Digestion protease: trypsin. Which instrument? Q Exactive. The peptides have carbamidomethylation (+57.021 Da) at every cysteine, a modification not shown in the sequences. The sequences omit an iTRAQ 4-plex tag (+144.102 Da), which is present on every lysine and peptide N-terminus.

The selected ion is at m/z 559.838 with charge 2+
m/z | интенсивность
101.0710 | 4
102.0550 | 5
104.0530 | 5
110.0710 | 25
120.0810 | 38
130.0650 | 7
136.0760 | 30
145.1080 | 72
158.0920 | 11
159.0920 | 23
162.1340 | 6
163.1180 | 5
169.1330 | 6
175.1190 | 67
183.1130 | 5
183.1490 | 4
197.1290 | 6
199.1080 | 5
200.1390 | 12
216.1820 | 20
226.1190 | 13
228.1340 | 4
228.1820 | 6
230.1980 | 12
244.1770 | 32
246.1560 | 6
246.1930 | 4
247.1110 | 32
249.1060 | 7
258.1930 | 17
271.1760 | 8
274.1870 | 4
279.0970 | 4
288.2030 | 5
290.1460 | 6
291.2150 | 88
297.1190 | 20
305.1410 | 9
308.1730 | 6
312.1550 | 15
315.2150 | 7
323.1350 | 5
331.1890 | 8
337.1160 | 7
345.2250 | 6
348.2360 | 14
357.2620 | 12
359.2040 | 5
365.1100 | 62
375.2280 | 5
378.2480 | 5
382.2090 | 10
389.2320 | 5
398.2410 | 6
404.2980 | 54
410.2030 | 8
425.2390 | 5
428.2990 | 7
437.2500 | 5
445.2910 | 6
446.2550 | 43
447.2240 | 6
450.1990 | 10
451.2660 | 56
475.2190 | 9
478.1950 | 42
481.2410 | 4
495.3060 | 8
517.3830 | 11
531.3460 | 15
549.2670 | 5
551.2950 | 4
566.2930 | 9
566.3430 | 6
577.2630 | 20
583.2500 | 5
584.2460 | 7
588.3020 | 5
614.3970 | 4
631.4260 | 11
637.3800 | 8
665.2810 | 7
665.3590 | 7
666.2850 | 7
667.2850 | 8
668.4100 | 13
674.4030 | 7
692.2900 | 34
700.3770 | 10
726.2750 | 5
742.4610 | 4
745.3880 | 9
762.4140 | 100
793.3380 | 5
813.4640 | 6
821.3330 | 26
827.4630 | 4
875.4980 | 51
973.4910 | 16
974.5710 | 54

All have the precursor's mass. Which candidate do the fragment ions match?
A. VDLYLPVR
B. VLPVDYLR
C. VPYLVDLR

B
b and y ions with a match: 5 for A, 10 for B and 4 for C.

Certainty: 0.99
Peak annotations:
136.0760 imm. Y
145.1080 cleaved tag
158.0920 y1-NH3
175.1190 y1
216.1820 a1
244.1770 b1
271.1760 y2-NH3
288.2030 y2
312.1550 internal-PVD
357.2620 b2
425.2390 internal-LPVD
451.2660 y3
475.2190 internal-PVDY
549.2670 y4-NH3
566.2930 y4
588.3020 internal-PVDYL
665.3590 y5
668.4100 b5
745.3880 y6-NH3
762.4140 y6
813.4640 b6-H2O
875.4980 y7